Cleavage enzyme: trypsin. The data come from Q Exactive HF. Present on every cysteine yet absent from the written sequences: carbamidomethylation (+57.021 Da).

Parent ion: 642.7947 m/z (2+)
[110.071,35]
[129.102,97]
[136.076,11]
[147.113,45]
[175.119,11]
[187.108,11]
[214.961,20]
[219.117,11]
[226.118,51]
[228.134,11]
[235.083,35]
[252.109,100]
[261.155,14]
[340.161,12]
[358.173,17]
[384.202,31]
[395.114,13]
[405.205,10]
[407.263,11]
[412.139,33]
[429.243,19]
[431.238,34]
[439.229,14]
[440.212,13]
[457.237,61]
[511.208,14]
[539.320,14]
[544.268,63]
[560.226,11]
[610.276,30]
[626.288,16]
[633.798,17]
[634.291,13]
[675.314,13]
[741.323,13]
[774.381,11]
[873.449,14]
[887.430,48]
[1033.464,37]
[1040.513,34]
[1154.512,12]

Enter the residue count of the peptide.
Its length is 11 residues.

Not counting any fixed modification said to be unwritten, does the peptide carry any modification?
No, none to report.

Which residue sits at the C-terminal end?
K, that is, lysine.

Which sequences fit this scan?
NHCVVMPDANK (high, 99%)

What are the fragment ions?
H immonium 110.071, y1-H2O 129.102, y1 147.113, b2-NH3 235.083, b2 252.109, y2 261.155, b3-NH3 395.114, b3 412.139, b4 511.208, y5 544.268, b5 610.276, y6 675.314, b6 741.323, y7 774.381, y8 873.449